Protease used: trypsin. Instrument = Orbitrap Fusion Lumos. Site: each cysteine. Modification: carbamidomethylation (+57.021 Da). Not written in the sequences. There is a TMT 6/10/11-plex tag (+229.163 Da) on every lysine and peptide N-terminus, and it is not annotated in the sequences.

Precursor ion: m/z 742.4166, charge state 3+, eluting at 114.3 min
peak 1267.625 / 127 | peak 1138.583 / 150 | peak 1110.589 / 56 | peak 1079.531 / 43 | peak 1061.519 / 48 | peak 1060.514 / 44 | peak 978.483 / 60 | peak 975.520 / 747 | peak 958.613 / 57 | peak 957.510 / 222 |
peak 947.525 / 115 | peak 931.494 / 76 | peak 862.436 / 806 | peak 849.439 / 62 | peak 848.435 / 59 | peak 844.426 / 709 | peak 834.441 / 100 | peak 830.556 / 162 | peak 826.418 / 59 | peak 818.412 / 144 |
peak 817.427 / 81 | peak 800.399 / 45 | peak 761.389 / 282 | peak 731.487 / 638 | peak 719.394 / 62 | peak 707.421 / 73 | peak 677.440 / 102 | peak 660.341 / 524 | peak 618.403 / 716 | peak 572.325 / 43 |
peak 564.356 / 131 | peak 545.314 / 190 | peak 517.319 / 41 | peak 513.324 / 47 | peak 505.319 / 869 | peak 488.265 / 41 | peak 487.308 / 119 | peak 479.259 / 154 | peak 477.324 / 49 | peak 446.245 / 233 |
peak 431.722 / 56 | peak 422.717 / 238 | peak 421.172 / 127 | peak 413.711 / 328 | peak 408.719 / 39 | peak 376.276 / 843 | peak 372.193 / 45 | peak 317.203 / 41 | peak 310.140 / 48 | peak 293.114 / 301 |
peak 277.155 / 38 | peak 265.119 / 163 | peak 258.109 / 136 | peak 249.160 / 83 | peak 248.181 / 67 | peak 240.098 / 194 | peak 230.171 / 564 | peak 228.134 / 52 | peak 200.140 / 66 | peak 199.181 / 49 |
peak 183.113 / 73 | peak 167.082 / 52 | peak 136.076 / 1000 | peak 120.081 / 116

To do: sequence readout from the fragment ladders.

The precursor ion (m/z 742.4166, charge 3+) has a neutral mass of 2224.228 Da.

y ladder from the C-terminus, baseline water + proton = 19.018:
y1 376.276: +357.258 = K(+229.16)
y2 505.319: +129.043 = E
y3 618.403: +113.084 = L/I
y4 731.487: +113.084 = L/I
y5 830.556: +99.069 = V
y6 958.613: +128.057 = Q
Going from the last y ion to the whole peptide (MH+): 1266.62 = residues not identified by this step

Stepping through the b ions from the N-terminus, beginning from a proton (1.007):
b1 317.203: +316.196 = S with the terminal +229.16
b2 446.245: +129.042 = E
b3 545.314: +99.069 = V
b4 660.341: +115.027 = D
b5 761.389: +101.048 = T
b6 862.436: +101.047 = T
b7 975.520: +113.084 = L/I
b8 1138.583: +163.063 = Y
b9 1267.625: +129.042 = E

The matching sequence is SEVDTTLYEQVLLEK, which has a calculated mass of 2224.224 Da. Caveat: nothing in these steps tells L from I.

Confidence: 99%
Annotated peaks:
mz,ion
136.08,Y immonium
200.14,int QV-CO
228.13,int QV
230.17,whole tag
240.10,int EQ-H2O
249.16,int LY-CO
258.11,int EQ
265.12,int YE-CO
277.16,int LY
293.11,int YE
317.20,b1
376.28,y1
421.17,int YEQ
446.25,b2
487.31,y2-H2O
505.32,y2
517.32,a3
545.31,b3
618.40,y3
660.34,b4
731.49,y4
761.39,b5
830.56,y5
834.44,a6
844.43,b6-H2O
862.44,b6
947.53,a7
957.51,b7-H2O
958.61,y6
975.52,b7
1110.59,a8
1138.58,b8
1267.63,b9
Apparently also in the isolation window: VGEGFEETLGEAVISTK, 3+, precursor 742.08. Ions: y2 477.32, y3 564.36, b4 572.33, y4 677.44, b5 719.39, b6 848.44